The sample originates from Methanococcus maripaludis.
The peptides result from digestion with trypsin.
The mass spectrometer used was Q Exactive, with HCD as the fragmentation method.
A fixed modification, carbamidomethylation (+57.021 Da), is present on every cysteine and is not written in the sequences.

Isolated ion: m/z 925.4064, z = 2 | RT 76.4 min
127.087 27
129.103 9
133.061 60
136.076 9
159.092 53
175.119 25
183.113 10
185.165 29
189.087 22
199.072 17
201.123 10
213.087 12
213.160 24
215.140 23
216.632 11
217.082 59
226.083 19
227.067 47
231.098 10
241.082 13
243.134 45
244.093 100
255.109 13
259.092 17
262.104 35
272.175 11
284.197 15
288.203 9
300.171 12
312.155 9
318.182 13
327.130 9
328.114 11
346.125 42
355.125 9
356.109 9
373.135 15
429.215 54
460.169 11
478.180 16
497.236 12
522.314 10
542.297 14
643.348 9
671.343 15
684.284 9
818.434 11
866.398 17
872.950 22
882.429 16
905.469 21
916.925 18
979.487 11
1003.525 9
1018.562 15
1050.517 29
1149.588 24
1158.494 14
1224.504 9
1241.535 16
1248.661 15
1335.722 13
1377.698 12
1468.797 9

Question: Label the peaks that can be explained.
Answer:
* 133.061 = y1
* 159.092 = W immonium
* 215.140 = a2
* 243.134 = b2
* 244.093 = y2-H2O
* 262.104 = y2
* 328.114 = internal SEE-H2O
* 346.125 = internal SEE
* 373.135 = y3-H2O
* 429.215 = b3
* 460.169 = y4-H2O
* 478.180 = y4
* 542.297 = b4
* 643.348 = a5
* 671.343 = b5
* 1158.494 = b9
* 1241.535 = b10-H2O

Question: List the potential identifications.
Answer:
  LEWLEDENETLSEEN - 98%

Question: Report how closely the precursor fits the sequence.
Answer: The m/z calculates to 925.4023, so the error is +4.4 ppm.

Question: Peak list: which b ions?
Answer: b2, b3, b4, b5 and b9.